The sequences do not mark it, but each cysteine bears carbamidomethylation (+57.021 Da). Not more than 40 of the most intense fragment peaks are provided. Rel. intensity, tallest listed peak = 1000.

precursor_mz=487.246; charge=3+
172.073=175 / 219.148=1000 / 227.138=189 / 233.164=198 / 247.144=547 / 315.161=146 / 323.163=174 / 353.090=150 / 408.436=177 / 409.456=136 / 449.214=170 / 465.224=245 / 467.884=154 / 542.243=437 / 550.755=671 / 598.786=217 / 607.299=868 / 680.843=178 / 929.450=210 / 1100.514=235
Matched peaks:
172.07,internal-GN
219.15,a2
247.14,b2
465.22,y8++
542.24,y10-NH3++
550.76,y10++
598.79,y11-NH3++
607.30,y11++
680.84,y12++
929.45,y8
1100.51,y10
Proposed peptide: VFLGNSDNNSHKK
Certainty: strong, 90%
Modifications: none
Formula: C62H98N20O21
Bonds covered: 4 of 12
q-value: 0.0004
Order not fixed by the main ion series: G4-N5, S6-K13

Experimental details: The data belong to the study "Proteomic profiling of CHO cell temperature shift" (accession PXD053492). Species sampled: Cricetulus griseus. The sample: strain: CHO-K1 (monoclonal antibody producing); material: cells; medium: SFM-II; treatment: temperature shift to 31 °C. Protein digestion was performed with trypsin. Fragmentation: HCD; instrument: Orbitrap Eclipse.